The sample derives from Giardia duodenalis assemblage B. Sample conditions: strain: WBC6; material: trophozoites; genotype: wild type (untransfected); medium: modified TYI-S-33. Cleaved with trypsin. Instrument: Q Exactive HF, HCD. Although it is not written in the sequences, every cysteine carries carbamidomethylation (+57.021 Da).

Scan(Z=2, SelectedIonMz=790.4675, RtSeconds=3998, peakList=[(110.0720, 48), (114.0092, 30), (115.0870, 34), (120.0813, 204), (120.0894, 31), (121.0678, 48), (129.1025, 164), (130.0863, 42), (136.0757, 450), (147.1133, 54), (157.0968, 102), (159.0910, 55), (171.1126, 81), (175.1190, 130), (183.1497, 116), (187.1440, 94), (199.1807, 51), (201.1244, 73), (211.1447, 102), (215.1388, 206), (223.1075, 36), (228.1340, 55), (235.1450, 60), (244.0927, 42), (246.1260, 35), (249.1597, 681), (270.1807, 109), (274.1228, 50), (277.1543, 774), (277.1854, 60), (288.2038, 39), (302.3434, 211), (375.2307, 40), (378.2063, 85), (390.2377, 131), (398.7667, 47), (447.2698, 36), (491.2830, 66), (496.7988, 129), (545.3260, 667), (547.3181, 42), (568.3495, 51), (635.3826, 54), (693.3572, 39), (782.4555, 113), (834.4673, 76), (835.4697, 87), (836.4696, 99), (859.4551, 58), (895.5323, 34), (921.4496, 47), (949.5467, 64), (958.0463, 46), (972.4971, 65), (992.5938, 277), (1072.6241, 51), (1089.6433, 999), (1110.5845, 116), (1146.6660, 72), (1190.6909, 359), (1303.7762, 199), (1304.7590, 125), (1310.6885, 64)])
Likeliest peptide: IYITPPLFLSFIR (prob. 0.99)
Modified residues: none | Precursor mass error: +1.9 ppm | Explained intensity: 70% | Residues whose order the peaks leave open: I1-Y2, L9-F11
Peaks accounted for: y1 175.1190, y2 288.2038, y5 635.3826, y6 782.4555, y7 895.5323, y8 992.5938, y8 2+ 496.7988, y9 1089.6433, y9 2+ 545.3260, y10 1190.6909, y11 1303.7762, b2 277.1543, b3 390.2377, b4 491.2830, y9-NH3 1072.6241, a2 249.1597, internal-PL-CO 183.1497, internal-IT-CO 187.1440, internal-LS 201.1244, internal-PL 211.1447, internal-IT 215.1388, internal-PPLFL 568.3495, immonium F 120.0813, immonium Y 136.0757